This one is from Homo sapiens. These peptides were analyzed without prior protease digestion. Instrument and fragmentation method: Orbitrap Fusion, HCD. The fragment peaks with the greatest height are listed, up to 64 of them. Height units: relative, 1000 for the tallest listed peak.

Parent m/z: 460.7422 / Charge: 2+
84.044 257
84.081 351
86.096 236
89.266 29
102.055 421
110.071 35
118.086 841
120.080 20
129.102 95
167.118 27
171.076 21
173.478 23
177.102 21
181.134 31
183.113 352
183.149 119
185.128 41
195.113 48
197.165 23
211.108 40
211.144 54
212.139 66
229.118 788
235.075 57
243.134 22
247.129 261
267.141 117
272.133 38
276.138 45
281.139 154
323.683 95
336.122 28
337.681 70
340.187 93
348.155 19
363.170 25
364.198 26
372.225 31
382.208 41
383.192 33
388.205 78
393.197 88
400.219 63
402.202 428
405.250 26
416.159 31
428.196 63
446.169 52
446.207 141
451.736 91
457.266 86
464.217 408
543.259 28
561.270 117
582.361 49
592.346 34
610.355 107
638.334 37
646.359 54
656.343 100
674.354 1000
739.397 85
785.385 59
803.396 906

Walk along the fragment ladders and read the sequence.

The neutral mass of the precursor (m/z 460.7422, 2+) is 919.470 Da.

y series, C-terminal end first, starting from the mass of water plus a proton (19.018):
y1 118.086: +99.068 = V
y2 247.129: +129.043 = E
y4 457.266: +210.137 = a gap that could be L/I + P
Subtracting the last y ion from MH+: 463.21 = a gap that this step does not resolve

b ladder from the N-terminus, baseline proton = 1.007:
b2 276.138: +275.131 = a gap that could be F + Q, or K + M(+15.99)
b3 363.170: +87.032 = S
b4 464.217: +101.047 = T
b5 561.270: +97.053 = P
b6 674.354: +113.084 = L/I
b7 803.396: +129.042 = E
Last b -> MH+ - H2O (whole peptide): 99.07 = V

Putting the steps together: <275.131>STPLEV. This is not a full sequence. I and L are not distinguished.

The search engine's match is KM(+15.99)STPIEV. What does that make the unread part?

KM(+15.99) accounts for the 275.131 gap (calc. 275.130).
Whole peptide: calculated 919.468 Da, measured 919.470.

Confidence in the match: confident, 99%
Ion assignments: {"imm E-18": 84.044, "imm K-17": 84.081, "imm L/I": 86.096, "imm E": 102.055, "y1": 118.086, "internal PI-28": 183.149, "internal PI": 211.144, "b2-64": 212.139, "y2-18": 229.118, "internal M(+15.99)S": 235.075, "internal IE": 243.134, "y2": 247.129, "b5-18^2+": 272.133, "b2": 276.138, "b5^2+": 281.139, "internal M(+15.99)ST": 336.122, "b6^2+": 337.681, "internal PIE": 340.187, "b3": 363.170, "b7-18^2+": 393.197, "b4-64": 400.219, "b7^2+": 402.202, "b4-18": 446.207, "parent-18^2+": 451.736, "y4": 457.266, "b4": 464.217, "b5-18": 543.259, "b5": 561.270, "b6-64": 610.355, "a6": 646.359, "b6-18": 656.343, "b6": 674.354, "b7-64": 739.397, "b7-18": 785.385, "b7": 803.396}